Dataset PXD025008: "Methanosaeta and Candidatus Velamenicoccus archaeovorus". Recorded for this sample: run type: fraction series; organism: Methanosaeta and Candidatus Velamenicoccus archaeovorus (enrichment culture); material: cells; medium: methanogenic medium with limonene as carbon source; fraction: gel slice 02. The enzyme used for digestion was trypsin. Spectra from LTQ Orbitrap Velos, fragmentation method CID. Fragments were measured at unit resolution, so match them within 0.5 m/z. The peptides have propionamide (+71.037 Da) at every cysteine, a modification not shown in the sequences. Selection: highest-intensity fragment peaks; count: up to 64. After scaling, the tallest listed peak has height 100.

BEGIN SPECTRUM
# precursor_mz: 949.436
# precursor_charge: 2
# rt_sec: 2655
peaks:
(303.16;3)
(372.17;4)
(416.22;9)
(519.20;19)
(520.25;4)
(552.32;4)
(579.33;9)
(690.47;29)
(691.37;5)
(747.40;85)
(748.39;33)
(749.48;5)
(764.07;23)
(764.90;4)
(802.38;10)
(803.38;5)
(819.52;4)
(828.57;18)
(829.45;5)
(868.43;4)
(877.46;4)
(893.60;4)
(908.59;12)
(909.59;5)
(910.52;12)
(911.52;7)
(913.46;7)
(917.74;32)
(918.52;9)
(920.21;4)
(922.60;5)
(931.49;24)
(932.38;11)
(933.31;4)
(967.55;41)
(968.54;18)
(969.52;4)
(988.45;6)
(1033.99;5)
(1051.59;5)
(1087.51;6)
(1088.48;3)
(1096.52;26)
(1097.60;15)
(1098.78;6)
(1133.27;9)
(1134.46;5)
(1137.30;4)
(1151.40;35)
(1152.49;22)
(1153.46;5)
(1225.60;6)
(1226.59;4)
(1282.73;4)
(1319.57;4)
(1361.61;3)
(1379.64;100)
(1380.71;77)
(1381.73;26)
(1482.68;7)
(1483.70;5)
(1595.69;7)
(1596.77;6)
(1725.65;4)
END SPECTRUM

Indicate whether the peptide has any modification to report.
Yes, this peptide has oxidation on M4.

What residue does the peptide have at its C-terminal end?
R = arginine.

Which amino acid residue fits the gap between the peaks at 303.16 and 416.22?
Observed 113.06, residue mass 113.08, matched to leucine or isoleucine (L/I).

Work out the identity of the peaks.
303.16,y3 +GAR
416.22,y4 +L
579.33,y5 +Y
747.40,y7 +PA
910.52,y8 +Y
967.55,y9 +G
1096.52,y10 +E
1225.60,y11 +E
1282.73,y12 +G
1379.64,y13 +P
690.47,y13 2+
764.07,y14 2+ +M[Oxidation]
828.57,y15 2+ +E
372.17,b3 +LEE
519.20,b4 +M[Oxidation]
802.38,b7 +PGE
931.49,b8 +E
988.45,b9 +G
1151.40,b10 +Y
1319.57,b12 +PA
1482.68,b13 +Y
1595.69,b14 +L
1361.61,y13-H2O
913.46,b8-H2O
520.25,b4 iso1
748.39,y7 iso1
803.38,b7 iso1
911.52,y8 iso1
932.38,b8 iso1
968.54,y9 iso1
1097.60,y10 iso1
1152.49,b10 iso1
1226.59,y11 iso1
1380.71,y13 iso1
1483.70,b13 iso1
1596.77,b14 iso1

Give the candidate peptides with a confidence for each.
LEEM[Oxidation]PGEEGYPAYLGAR (very strong)

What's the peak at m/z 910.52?
m/z 910.52 = y8; the last 8 residues (YPAYLGAR), charge 1+.

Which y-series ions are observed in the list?
y3, y4, y5, y7, y8, y9, y10, y11, y12, y13, y14 and y15.

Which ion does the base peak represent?
The ion y13 accounts for m/z 1379.64: the last 13 residues (PGEEGYPAYLGAR), charge 1+.